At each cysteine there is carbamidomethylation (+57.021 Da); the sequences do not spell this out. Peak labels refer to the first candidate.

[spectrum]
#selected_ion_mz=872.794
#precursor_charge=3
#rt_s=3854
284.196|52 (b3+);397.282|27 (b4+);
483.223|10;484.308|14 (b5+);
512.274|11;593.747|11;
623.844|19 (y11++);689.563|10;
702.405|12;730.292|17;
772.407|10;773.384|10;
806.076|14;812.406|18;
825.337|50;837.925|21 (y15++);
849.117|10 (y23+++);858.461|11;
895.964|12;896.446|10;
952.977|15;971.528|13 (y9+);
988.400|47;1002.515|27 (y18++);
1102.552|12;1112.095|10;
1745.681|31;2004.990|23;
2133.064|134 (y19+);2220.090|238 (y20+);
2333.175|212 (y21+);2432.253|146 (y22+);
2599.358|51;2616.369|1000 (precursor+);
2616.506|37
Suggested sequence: AIVLSETLDQANDKFLANDKSPAR
Confidence: 0.90
Elemental formula: C113H186N32O39; Bonds covered: 9 of 23; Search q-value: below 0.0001; From protein: Isocitrate dehydrogenase [NADP] (SAMN05444388_10679, A0A1M5PWD0); Location: 625-648

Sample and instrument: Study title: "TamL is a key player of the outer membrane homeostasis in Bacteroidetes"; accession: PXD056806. The biological material was derived from Flavobacterium johnsoniae. The protease used was trypsin. Data were collected on timsTOF Pro.